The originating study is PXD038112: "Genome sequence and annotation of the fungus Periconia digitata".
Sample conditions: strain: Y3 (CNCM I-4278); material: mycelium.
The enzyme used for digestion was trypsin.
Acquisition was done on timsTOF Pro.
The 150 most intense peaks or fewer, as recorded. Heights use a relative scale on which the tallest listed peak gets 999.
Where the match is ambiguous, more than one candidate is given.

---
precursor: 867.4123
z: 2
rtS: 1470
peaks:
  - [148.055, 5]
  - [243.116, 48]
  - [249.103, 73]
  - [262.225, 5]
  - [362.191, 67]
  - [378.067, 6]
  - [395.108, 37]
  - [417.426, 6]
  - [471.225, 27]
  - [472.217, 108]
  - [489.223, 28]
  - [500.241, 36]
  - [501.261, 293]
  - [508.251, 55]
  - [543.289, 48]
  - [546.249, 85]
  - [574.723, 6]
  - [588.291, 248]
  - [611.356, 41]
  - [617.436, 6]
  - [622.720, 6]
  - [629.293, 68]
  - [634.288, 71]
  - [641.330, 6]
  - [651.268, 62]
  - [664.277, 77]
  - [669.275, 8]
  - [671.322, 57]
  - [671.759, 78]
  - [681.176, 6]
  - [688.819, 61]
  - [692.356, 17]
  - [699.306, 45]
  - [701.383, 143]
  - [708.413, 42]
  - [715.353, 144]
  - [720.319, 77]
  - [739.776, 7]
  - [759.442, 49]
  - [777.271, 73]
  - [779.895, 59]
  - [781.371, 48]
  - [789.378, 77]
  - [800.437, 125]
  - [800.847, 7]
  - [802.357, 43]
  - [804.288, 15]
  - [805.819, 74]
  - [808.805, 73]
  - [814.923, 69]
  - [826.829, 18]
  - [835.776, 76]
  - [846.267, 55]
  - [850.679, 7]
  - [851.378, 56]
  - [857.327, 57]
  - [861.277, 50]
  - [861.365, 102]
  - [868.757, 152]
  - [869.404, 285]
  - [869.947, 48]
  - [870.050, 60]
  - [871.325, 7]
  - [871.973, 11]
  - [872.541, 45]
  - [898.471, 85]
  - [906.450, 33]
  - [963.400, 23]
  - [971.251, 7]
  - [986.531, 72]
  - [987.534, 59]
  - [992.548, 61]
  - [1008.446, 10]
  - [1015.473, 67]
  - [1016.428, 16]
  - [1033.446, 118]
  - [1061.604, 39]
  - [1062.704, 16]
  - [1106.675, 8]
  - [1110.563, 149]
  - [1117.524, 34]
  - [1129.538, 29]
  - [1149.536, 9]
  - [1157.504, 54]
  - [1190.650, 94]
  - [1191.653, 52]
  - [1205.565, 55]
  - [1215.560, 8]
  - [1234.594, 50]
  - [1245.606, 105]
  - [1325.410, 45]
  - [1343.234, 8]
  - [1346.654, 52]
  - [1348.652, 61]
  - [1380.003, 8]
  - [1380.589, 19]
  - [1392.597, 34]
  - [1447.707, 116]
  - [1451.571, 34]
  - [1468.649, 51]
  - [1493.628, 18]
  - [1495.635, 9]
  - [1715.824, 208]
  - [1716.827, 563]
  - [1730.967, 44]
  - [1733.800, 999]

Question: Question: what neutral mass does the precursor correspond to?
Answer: Result 1732.810 Da; calc: (m/z − 1.00728) × 2.

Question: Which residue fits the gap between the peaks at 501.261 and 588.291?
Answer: Between the peaks lies a gap of 87.030, matching serine (S), for which the residue mass is 87.032.

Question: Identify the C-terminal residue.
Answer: Lysine (K).

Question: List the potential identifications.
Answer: SAQTTGSDWVISPQEK (0.99)

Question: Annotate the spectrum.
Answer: 471.225 is b5-H2O, 489.223 is b5, 501.261 is y4, 546.249 is b6, 588.291 is y5, 701.383 is y6, 715.353 is y13-H2O^2+, 800.437 is y7, 986.531 is y8, 987.534 is y8 iso1, 1016.428 is b10-NH3, 1033.446 is b10, 1129.538 is b11-NH3, 1215.560 is b12-H2O, 1245.606 is y11, 1346.654 is y12, 1447.707 is y13

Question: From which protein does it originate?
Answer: Uncharacterized protein (PDIGIT_LOCUS6694, A0A9W4UCF4), residues 277 to 292.

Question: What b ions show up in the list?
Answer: b5, b6 and b10.